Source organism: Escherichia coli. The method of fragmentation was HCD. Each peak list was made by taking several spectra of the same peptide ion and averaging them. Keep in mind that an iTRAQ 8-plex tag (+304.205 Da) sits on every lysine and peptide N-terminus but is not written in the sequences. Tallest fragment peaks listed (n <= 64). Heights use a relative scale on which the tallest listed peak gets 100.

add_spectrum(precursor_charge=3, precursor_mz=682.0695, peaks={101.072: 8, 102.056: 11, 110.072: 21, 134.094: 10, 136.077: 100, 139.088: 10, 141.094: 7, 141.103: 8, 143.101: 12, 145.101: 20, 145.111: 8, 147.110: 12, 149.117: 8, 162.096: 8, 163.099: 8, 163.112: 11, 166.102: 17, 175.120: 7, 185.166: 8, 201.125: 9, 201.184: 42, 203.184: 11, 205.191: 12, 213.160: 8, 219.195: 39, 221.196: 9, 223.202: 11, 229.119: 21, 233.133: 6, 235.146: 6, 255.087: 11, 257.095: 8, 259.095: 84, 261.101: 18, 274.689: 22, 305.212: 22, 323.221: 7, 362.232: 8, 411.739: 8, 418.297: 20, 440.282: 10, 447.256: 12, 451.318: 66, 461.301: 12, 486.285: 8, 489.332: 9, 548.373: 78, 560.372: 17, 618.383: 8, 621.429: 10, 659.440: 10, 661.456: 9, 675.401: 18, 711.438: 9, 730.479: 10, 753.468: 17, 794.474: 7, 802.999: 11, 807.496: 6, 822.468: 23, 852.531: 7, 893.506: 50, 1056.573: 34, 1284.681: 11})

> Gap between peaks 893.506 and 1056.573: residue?
Delta = 163.067; match: tyrosine (Y) (residue mass 163.063).

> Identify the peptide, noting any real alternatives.
LAEGFAYVEVLPK
Posterior probability: 99%

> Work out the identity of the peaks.
y1+ at 451.318 | y2+ at 548.373 | y2++ at 274.689 | y3+ at 661.456 | b1+ at 418.297 | b2+ at 489.332 | b3+ at 618.383 | b4+ at 675.401 | b5+ at 822.468 | b6+ at 893.506 | b7+ at 1056.573 | b9+ at 1284.681 | a5+ at 794.474 | imm. E at 102.056 | imm. Y at 136.077 | tag ion at 305.212

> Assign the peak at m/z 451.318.
The signal at m/z 451.318 corresponds to y1+, namely the last residue (K), charge 1+.